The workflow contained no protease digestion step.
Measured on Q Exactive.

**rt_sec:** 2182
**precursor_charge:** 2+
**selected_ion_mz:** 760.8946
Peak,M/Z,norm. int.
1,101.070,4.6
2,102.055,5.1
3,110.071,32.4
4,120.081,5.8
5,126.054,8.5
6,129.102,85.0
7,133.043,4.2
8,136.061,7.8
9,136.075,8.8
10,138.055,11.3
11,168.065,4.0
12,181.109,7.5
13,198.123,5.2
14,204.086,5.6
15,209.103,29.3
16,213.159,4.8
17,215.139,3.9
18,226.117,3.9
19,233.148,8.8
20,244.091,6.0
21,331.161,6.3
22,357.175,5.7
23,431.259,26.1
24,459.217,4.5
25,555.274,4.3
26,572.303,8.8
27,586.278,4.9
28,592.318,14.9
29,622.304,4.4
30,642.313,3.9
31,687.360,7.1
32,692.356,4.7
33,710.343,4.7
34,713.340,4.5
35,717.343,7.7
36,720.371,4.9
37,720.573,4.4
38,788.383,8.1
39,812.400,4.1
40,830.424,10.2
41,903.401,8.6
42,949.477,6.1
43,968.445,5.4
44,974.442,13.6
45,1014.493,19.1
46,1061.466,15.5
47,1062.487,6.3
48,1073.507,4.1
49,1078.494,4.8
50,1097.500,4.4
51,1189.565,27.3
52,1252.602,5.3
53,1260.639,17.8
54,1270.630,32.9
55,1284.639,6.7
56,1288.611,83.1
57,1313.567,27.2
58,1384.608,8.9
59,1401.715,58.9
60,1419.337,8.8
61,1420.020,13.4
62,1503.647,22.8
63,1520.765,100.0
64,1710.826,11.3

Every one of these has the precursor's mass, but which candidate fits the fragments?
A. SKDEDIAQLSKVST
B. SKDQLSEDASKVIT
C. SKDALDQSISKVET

B, SKDQLSEDASKVIT.

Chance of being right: 0.95
Fragment assignments: 101.070 imm Q, 102.055 y1-H2O, 198.123 b2-H2O, 215.139 y2-H2O, 233.148 y2, 331.161 b3, 357.175 internal DQL, 459.217 b4, 555.274 b5-NH3, 572.303 b5, 586.278 b11-H2O²⁺, 642.313 b6-NH3, 692.356 b13-H2O²⁺, 788.383 b7, 903.401 b8, 949.477 y9, 974.442 b9, 1061.466 b10, 1189.565 b11, 1270.630 b12-H2O, 1288.611 y12-NH3, 1401.715 b13, 1520.765 prec